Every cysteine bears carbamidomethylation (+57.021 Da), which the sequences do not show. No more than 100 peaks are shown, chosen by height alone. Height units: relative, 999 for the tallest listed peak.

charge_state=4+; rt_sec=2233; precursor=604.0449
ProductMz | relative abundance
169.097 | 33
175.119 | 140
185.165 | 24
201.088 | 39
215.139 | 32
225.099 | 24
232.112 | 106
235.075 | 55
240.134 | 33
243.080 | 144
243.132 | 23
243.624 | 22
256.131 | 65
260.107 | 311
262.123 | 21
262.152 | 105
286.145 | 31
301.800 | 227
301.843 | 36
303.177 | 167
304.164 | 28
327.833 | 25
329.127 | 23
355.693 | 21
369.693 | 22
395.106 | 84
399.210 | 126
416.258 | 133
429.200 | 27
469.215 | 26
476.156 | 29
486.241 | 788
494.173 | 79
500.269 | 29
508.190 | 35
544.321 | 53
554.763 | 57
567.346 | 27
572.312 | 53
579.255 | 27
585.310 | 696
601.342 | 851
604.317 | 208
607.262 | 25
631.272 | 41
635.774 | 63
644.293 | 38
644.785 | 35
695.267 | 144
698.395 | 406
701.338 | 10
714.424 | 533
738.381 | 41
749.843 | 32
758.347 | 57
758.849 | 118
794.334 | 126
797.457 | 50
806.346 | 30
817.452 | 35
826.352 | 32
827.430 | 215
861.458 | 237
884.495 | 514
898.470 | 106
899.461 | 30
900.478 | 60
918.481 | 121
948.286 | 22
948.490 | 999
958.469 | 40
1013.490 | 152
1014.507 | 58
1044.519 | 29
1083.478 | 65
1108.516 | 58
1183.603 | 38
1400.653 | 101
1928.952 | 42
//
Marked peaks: 175.119 -> y1; 262.152 -> y2; 399.210 -> y3; 486.241 -> y4; 243.624 -> y4(2+); 585.310 -> y5; 698.395 -> y6; 827.430 -> y7; 898.470 -> y8; 1013.490 -> y9; 1183.603 -> y11; 500.269 -> b4; 738.381 -> b6; 369.693 -> b6(2+); 1083.478 -> b9; 644.293 -> b11(2+); 1400.653 -> b12; 758.347 -> b13(2+); 469.215 -> y4-NH3; 240.134 -> b2-H2O; 607.262 -> b10-NH3(2+); 635.774 -> b11-NH3(2+); 749.843 -> b13-NH3(2+); 429.200 -> LDAE internal
Possible sequences:
#1 KEIETHCANFGLDAELVSHSR (firm)
Mods: only the fixed ones; Formula: C102H161N31O35S; Monoisotopic mass: 2412.1492 Da; Error: +0.5 ppm; Explained intensity: 34%; Source protein: Elongation factor 3 (SMACR_03040, A0A8S8ZNZ7); Organism: Sordaria macrospora; Precursor neutral mass: 2412.150 Da

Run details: Species of origin: Sordaria macrospora. Experimental condition: strain: R19027 (wild type); genotype: wild type; genome: PRJNA391581; material: mycelium; time: 7 days; medium: BMM liquid medium; method: trypsin digestion, pH 8. Digested with trypsin.